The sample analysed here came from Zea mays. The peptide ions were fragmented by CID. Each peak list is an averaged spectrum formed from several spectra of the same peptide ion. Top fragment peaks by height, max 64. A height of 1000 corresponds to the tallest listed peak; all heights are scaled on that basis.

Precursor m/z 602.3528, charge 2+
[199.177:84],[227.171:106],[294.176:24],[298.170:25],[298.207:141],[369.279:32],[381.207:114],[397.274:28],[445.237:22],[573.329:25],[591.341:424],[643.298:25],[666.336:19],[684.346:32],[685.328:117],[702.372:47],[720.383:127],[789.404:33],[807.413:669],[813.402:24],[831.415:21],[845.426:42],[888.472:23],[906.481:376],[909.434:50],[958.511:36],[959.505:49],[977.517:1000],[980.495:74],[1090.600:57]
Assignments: 294.176 y2 +FK, 381.207 y3 +S, 591.341 y5 +PI, 720.383 y6 +E, 807.413 y7 +S, 906.481 y8 +V, 977.517 y9 +A, 1090.600 y10 +I, 227.171 b2 +LI, 298.207 b3 +A, 397.274 b4 +V, 573.329 y5-H2O, 702.372 y6-H2O, 789.404 y7-H2O, 888.472 y8-H2O, 959.505 y9-H2O, 199.177 a2, 369.279 a4, 298.170 PIS internal, 445.237 PISF internal
Best candidate: LIAVSEPISFK (near certain)
Elemental formula: C57H94N12O16
Theoretical neutral mass: 1202.6911 Da